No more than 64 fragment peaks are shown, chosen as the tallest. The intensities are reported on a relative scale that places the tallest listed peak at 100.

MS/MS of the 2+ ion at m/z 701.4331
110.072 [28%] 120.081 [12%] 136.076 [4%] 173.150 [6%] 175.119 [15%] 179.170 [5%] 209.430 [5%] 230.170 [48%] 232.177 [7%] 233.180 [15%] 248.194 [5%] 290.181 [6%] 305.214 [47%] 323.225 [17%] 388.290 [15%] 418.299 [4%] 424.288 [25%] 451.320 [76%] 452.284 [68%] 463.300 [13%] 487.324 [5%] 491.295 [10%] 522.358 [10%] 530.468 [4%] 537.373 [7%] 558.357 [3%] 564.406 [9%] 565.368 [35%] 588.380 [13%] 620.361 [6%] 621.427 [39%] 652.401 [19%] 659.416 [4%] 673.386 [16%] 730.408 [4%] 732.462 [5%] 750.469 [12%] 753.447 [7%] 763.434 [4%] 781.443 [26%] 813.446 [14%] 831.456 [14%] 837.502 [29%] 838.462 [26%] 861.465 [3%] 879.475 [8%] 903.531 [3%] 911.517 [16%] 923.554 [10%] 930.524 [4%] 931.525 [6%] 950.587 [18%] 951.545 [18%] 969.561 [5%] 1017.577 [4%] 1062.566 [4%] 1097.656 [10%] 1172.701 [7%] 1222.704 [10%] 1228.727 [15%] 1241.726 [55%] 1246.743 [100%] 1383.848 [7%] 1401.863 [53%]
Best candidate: [TMTpro]-FLSEGLK[TMTpro]
Reliability: 0.99
Molecular formula: C53[13C]14H110N10[15N]4O17 | Calculated monoisotopic mass: 1400.8524 Da | Precursor mass error: -0.6 ppm | Share of listed intensity explained: 50% | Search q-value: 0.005 | From protein: Alpha-1-antitrypsin (SERPINA1, P01009) | Protein positions: 143-149 | Observed mass: 1400.852 Da | Peptide ends: one end was not made by the enzyme
Assignments: 120.081: imm(F), 305.214: tag ion, 424.288: a1, 451.320: y1, 452.284: b1, 537.373: a2, 564.406: y2, 565.368: b2, 621.427: y3, 652.401: b3, 732.462: y4-H2O, 750.469: y4, 753.447: a4, 763.434: b4-H2O, 781.443: b4, 837.502: y5, 838.462: b5, 923.554: a6, 950.587: y6, 951.545: b6, 1401.863: parent

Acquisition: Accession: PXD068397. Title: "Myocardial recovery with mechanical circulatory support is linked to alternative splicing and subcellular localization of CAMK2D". The sample originates from Homo sapiens. The proteins were cleaved with trypsin. The peptides were measured on Q Exactive HF-X. Peaks come from MaxQuant's processed lists, in which most multiply charged fragments are given as 1+.